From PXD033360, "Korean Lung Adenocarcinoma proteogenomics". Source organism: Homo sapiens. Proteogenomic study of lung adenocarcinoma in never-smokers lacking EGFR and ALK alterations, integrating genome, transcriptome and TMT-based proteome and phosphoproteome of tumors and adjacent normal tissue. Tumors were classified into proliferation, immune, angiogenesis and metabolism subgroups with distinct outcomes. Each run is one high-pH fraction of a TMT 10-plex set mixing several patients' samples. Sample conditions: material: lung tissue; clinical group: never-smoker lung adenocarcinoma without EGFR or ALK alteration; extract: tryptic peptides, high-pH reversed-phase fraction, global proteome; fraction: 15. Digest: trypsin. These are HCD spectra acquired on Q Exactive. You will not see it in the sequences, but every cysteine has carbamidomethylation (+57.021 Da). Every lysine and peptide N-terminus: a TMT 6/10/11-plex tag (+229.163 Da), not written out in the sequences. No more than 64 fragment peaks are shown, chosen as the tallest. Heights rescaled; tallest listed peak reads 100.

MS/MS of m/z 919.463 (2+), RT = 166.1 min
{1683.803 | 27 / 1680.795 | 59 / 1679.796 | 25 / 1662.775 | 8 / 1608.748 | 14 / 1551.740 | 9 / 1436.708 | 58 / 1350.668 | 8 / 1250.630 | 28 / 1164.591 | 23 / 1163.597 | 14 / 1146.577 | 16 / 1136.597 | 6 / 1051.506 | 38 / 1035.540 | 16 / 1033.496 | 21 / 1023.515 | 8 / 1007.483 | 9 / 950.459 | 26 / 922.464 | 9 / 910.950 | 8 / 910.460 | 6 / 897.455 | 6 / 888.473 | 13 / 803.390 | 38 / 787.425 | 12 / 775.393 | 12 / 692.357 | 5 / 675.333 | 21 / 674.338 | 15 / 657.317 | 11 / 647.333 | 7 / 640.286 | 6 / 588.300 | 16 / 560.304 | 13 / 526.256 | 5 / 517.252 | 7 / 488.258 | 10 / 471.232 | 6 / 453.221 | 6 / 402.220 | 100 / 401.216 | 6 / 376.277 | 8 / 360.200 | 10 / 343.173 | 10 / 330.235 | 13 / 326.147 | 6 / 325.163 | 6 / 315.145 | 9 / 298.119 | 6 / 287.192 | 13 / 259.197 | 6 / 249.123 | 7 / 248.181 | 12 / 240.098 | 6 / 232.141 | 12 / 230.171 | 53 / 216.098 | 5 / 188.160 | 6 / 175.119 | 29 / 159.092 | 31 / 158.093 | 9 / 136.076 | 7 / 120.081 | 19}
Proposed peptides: {"GDWSQFTLWQQGR": "99%"}
Mods: only the fixed ones | Molecular formula: C81[13C]4H121N22[15N]O23 | Monoisotopic mass: 1836.9110 Da | Protein match: Aspartyl/asparaginyl beta-hydroxylase (ASPH, Q12797) | Taxon: Homo sapiens | Observed mass: 1836.911 Da
Ion assignments: {"402.220": "b2", "1436.708": "y11", "230.171": "tag ion", "803.390": "b5", "1051.506": "b7", "159.092": "Imm-W", "175.119": "y1", "1250.630": "y10", "950.459": "b6", "1164.591": "b8", "1033.496": "b7-H2O", "675.333": "b4", "120.081": "Imm-F", "1035.540": "y8", "588.300": "b3", "1146.577": "b8-H2O", "674.338": "y5", "1163.597": "y9", "560.304": "a3", "287.192": "b1", "888.473": "y7", "775.393": "a5", "232.141": "y2", "787.425": "y6", "657.317": "b4-H2O", "488.258": "y4", "360.200": "y3", "343.173": "y3-NH3", "315.145": "int. WQ", "1551.740": "y12", "922.464": "a6", "158.093": "y1-NH3", "1350.668": "b9", "1023.515": "a7", "910.950": "prec-NH3^2", "647.333": "a4", "249.123": "int. FT", "401.216": "int. TLW", "910.460": "prec-H2O^2", "471.232": "y4-NH3", "1136.597": "a8", "259.197": "a1", "216.098": "int. SQ"}